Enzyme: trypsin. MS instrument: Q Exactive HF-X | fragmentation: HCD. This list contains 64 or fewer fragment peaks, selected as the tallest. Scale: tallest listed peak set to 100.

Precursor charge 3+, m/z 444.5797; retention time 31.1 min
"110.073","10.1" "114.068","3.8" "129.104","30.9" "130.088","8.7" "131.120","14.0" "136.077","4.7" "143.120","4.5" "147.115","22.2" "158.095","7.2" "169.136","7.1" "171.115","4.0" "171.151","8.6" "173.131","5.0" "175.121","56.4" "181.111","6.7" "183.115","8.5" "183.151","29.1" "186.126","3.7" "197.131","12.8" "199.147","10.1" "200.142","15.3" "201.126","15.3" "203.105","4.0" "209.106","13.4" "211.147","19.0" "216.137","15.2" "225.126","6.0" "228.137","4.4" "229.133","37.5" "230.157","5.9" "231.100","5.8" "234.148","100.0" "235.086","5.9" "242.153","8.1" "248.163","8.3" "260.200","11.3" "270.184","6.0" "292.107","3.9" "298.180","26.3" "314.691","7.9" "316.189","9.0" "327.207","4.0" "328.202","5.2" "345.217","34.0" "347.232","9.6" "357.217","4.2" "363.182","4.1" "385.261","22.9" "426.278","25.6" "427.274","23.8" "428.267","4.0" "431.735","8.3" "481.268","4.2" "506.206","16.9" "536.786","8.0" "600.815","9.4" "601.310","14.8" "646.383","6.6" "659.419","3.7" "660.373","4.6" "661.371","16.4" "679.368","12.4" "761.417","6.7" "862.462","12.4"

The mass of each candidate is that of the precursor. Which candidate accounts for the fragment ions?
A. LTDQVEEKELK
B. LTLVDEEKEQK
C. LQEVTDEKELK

Choose C, LQEVTDEKELK.

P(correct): 0.99
Ion assignments: 129.104 = y1-H2O | 130.088 = y1-NH3 | 147.115 = y1 | 225.126 = b2-NH3 | 242.153 = b2 | 260.200 = y2 | 314.691 = y5-H2O++ | 431.735 = y7++ | 481.268 = y8++ | 536.786 = y9-H2O++ | 600.815 = y10-H2O++ | 601.310 = y10-NH3++ | 646.383 = y5 | 761.417 = y6 | 862.462 = y7